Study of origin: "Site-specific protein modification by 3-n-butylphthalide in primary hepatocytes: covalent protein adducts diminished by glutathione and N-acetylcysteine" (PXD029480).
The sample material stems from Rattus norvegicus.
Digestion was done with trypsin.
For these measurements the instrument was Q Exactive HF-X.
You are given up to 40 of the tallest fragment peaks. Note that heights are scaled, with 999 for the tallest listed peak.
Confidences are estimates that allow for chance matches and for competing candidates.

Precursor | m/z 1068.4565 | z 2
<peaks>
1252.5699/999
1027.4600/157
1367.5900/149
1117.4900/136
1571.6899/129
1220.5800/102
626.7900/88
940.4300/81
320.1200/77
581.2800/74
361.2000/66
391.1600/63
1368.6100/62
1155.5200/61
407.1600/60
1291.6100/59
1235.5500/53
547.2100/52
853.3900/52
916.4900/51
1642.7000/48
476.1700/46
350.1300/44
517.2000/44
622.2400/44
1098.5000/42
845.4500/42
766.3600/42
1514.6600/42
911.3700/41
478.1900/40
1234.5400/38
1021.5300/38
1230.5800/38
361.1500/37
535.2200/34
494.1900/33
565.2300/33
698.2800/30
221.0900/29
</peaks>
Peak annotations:
- y(2), 361.20
- y(4), 581.28
- y(6), 766.36
- y(7), 853.39
- y(8), 940.43
- y(9), 1027.46
- y(10), 1098.50
- y(11), 1155.52
- y(12), 1252.57
- y(12)++, 626.79
- y(13), 1367.59
- y(14), 1514.66
- y(15), 1571.69
- y(16), 1642.70
- b(3), 350.13
- b(4), 407.16
- b(5), 494.19
- b(6), 565.23
- b(7), 622.24
- y(12)-H2O, 1234.54
- y(12)-NH3, 1235.55
- b(5)-H2O, 476.17
- b(6)-H2O, 547.21
- int. YG, 221.09
- int. AGFD, 391.16
Top hit: DAYGSAGFDPGASSSGQGYWR (prob. 0.99)
Mods: none
Theoretical neutral mass: 2134.8981 Da
Share of listed intensity explained: 75%
Neutral mass: 2134.898 Da